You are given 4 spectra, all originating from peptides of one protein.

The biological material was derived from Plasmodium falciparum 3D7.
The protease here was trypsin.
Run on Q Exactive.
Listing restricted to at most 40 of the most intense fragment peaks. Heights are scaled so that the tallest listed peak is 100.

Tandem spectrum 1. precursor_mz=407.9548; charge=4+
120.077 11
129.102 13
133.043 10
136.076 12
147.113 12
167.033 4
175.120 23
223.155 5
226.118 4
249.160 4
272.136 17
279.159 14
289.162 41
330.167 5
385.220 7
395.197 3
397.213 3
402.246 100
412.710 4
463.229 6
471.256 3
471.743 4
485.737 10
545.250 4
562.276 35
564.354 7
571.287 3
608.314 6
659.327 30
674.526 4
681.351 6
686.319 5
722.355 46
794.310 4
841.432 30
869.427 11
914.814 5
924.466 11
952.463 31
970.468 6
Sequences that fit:
#1 DKNIHNFTPC(+57.02)LNR (prob. 98%)
Peak annotations: imm C(cam) (133.043), y_1 (175.120), b_2-H2O (226.118), y_2-NH3 (272.136), y_2 (289.162), y_5²⁺ (330.167), y_3-NH3 (385.220), y_3 (402.246), b_4 (471.256), b_8²⁺ (485.737), y_4-NH3 (545.250), y_4 (562.276), b_5 (608.314), y_5 (659.327), b_6 (722.355), a_7 (841.432), b_7 (869.427), b_8-H2O (952.463), b_8 (970.468)

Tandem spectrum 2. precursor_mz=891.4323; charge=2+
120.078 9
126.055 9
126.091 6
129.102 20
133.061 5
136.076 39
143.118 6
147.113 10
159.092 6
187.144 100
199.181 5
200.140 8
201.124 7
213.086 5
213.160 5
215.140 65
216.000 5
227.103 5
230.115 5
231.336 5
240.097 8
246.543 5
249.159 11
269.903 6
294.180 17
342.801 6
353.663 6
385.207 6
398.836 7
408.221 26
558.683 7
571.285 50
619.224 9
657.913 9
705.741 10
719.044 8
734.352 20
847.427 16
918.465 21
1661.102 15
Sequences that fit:
#1 TLLDC(+57.02)NFALYYNFK (prob. 99%)
Peak annotations: imm F (120.078), y_1-H2O (129.102), imm Y (136.076), y_1 (147.113), a_2 (187.144), b_2 (215.140), y_2 (294.180), y_3 (408.221), y_4 (571.285), y_5 (734.352), y_6 (847.427), y_7 (918.465)

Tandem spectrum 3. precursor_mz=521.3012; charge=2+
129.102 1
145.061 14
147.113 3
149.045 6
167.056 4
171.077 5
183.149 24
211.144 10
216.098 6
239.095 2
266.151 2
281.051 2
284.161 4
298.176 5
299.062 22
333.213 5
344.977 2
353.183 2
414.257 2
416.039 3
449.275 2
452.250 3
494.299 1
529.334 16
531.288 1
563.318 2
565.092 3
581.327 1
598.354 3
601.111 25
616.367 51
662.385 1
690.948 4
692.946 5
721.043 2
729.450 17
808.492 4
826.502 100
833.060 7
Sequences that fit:
#1 SGAPISPVSVK (prob. 99%)
Peak annotations: y_1-H2O (129.102), b_2 (145.061), y_1 (147.113), internal PI-CO (183.149), internal PI (211.144), b_3 (216.098), internal SPV-H2O (266.151), internal SPV (284.161), internal PIS (298.176), y_3 (333.213), y_9²⁺ (449.275), internal PISPV (494.299), y_5 (529.334), internal PISPVS (581.327), y_6-H2O (598.354), y_6 (616.367), y_7 (729.450), y_8-H2O (808.492), y_8 (826.502)

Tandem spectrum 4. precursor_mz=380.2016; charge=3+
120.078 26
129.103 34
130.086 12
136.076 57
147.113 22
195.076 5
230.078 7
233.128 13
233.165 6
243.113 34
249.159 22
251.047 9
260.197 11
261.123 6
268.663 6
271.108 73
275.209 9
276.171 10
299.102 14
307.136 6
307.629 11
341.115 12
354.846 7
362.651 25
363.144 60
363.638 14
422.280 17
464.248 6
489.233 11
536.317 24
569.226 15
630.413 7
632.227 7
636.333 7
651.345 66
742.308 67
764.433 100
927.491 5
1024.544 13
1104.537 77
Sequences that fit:
#1 NPYLDNFKK (prob. 99%)
Peak annotations: imm F (120.078), y_1-H2O (129.103), y_1-NH3 (130.086), imm Y (136.076), y_1 (147.113), b_2-NH3 (195.076), y_4²⁺ (268.663), y_2 (275.209), y_3 (422.280), y_7²⁺ (464.248), internal PYLD (489.233), y_4 (536.317), y_5 (651.345), y_6 (764.433), y_7 (927.491), y_8 (1024.544)

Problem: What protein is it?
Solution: High molecular weight rhoptry protein 3 (RhopH3, Q8I395).

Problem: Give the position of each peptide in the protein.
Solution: TLLDCNFALYYNFK (38-51), DKNIHNFTPCLNR (90-102), NPYLDNFKK (288-296), SGAPISPVSVK (391-401).

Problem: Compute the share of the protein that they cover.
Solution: Of 897 residues, they cover 47 (5%).